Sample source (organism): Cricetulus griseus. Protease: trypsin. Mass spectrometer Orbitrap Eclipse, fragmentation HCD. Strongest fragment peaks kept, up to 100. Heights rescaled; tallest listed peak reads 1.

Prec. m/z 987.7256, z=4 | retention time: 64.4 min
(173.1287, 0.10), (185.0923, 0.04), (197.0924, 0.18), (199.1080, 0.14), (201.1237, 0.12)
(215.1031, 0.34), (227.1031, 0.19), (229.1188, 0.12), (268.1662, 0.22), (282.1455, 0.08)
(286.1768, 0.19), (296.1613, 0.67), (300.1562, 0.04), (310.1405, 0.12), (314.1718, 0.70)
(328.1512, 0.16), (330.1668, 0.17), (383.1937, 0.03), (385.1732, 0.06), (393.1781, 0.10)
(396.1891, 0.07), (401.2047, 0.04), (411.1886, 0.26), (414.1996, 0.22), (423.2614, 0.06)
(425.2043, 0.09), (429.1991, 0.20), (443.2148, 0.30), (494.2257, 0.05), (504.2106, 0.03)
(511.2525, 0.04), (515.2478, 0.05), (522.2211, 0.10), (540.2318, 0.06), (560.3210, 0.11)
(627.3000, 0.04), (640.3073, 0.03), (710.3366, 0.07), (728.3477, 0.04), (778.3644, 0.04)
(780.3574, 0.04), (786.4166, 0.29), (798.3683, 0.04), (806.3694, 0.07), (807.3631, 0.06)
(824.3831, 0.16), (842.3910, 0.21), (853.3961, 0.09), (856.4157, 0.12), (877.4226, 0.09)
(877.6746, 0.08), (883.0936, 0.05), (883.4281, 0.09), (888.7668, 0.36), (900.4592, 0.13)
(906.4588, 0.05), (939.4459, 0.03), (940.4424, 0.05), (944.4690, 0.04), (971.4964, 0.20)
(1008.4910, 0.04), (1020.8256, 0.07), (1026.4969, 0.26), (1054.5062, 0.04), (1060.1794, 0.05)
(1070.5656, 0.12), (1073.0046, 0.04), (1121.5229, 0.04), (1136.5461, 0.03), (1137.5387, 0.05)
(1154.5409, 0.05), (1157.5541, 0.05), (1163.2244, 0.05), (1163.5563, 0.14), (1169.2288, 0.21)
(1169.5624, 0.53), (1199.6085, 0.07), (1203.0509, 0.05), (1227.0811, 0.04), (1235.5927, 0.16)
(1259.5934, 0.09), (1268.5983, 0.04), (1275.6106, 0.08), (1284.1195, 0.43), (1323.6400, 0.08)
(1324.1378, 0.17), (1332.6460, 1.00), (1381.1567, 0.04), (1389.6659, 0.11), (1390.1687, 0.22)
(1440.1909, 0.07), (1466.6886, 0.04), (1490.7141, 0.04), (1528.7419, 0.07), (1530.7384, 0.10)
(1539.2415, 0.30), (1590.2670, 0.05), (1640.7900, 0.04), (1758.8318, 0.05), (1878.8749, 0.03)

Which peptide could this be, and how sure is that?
{"[+42.0106]-ATVEPETTPTTNPPPVEEEKTESNQEVANPEHYIK": "very strong"}

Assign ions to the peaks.
1332.65 -> y23(2+) | 314.17 -> b3 | 296.16 -> b3-H2O | 1169.56 -> y31(3+) 13C | 1284.12 -> y22(2+) | 888.77 -> y23(3+) | 215.10 -> b2 | 443.21 -> b4 | 1539.24 -> y27(2+) | 786.42 -> y6 | 1026.50 -> y27(3+) | 414.20 -> int PTTN | 1390.17 -> y24(2+) 13C | 1169.23 -> y31(3+) | 971.50 -> y8 | 429.20 -> int PETT | 286.18 -> a3 | 227.10 -> int EP | 197.09 -> b2-H2O | 330.17 -> int TVE | 1324.14 -> y23-NH3(2+) | 328.15 -> int PET | 1235.59 -> y21(2+) | 199.11 -> int TP | 900.46 -> y7 | 201.12 -> int TV | 1070.57 -> y9 | 310.14 -> int PET-H2O | 229.12 -> int VE | 856.42 -> y22(3+) | 1389.67 -> y24(2+) | 560.32 -> y4 | 173.13 -> int TV-CO | 1530.74 -> y27-NH3(2+) | 853.40 -> b8-H2O | 883.43 -> y7-NH3 | 425.20 -> b4-H2O | 1275.61 -> y22-NH3(2+) | 1323.64 -> y23-H2O(2+) | 282.15 -> int TTP-H2O | 1199.61 -> y10 | 1528.74 -> y13 | 1440.19 -> y25(2+) | 423.26 -> y3 | 1137.54 -> y19(2+) | 1060.18 -> y28(3+) | 1758.83 -> y15 | 300.16 -> int TTP | 1490.71 -> y26(2+) | 511.25 -> int PTTNP | 1008.49 -> y17(2+) | 1381.16 -> y24-NH3(2+) | 401.20 -> int TTPT | 627.30 -> int PETTPT | 1073.00 -> y18(2+) | 1227.08 -> y21-NH3(2+) | 640.31 -> int PEHYI

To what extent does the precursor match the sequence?
Computed m/z 987.7222, giving +3.5 ppm error.